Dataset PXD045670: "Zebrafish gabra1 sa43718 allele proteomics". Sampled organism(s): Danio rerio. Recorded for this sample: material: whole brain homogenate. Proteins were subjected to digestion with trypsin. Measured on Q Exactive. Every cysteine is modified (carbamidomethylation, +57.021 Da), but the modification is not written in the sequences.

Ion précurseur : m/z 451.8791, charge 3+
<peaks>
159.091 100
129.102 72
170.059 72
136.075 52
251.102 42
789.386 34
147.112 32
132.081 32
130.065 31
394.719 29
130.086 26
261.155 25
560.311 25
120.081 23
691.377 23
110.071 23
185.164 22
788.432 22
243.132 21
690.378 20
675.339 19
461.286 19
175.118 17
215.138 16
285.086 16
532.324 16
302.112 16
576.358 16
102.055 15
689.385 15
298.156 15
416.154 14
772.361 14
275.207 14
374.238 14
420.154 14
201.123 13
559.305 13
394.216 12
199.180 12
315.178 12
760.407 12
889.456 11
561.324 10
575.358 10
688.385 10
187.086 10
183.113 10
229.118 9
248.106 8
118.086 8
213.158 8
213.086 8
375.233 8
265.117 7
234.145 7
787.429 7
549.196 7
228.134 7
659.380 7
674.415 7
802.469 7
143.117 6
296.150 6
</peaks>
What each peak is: 147.11: y1 +K, 275.21: y2 +K, 461.29: y3 +W, 532.32: y4 +A, 760.41: y6 +NN, 889.46: y7 +E, 302.11: b2 +WD, 129.10: y1-H2O, 130.09: y1-NH3, 102.06: E immonium, 136.08: Y immonium, 159.09: W immonium
Sequence: WDYENNAWKK
Match probability: 99%
Runners-up: none found
Molecular formula: C63H84N16O18
Calculated monoisotopic mass: 1352.6149 Da
Intensity explained: 31%
Bonds covered: 7 of 9
From protein: Cytochrome c oxidase subunit 4 (cox4i1, Q6TNV0)
Location: 160-169
Organism: Danio rerio
Observed mass: 1352.615 Da
Order not shown by the fragments: W1-D2